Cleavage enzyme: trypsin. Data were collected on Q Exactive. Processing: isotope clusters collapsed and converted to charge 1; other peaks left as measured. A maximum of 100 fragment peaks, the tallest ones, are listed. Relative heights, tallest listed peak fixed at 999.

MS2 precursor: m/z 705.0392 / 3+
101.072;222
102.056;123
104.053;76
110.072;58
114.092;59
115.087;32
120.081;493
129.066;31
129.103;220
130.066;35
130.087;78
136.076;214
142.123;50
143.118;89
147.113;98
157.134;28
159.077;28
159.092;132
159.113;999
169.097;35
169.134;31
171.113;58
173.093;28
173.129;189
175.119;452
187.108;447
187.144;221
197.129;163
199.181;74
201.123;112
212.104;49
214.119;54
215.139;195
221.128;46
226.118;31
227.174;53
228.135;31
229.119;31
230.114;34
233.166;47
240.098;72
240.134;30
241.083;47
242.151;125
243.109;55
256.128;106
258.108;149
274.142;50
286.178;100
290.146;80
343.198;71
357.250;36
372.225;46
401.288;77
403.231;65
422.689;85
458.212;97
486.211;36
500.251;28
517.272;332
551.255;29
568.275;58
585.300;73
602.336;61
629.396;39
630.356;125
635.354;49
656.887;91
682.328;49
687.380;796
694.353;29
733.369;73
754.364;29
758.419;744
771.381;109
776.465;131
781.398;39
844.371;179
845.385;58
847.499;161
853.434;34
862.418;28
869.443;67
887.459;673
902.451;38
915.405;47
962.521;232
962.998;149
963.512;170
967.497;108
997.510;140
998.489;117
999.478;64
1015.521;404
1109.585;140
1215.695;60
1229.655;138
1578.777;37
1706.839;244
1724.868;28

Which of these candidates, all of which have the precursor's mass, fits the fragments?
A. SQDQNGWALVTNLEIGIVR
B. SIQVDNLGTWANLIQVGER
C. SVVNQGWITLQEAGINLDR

Option: C; peptide: SVVNQGWITLQEAGINLDR. Matched b and y ion counts: 1 for A, 2 for B and 14 for C.

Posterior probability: 0.99
Ions assigned: y_1 at 175.119; y_2 at 290.146; y_3 at 403.231; y_4 at 517.272; y_5 at 630.356; y_6 at 687.380; y_7 at 758.419; y_8 at 887.459; y_9 at 1015.521; y_11 at 1229.655; b_2 at 187.108; b_3 at 286.178; b_6 at 585.300; b_7 at 771.381; y_4-NH3 at 500.251; y_8-H2O at 869.443; y_9-H2O at 997.510; y_9-NH3 at 998.489; b_2-H2O at 169.097; b_6-NH3 at 568.275; b_9-H2O at 967.497; a_2 at 159.113; int AG at 129.066; int GI-CO at 143.118; int GI at 171.113; int IT-CO at 187.144; int IT-H2O at 197.129; int LD-CO at 201.123; int VN at 214.119; int IT at 215.139; int IN at 228.135; int LD at 229.119; int QE-CO at 230.114; int QE-H2O at 240.098; int LQ at 242.151; int NQ at 243.109; int QE at 258.108; int TLQ at 343.198; int NQGW at 486.211; immonium Q at 101.072; immonium E at 102.056; immonium W at 159.092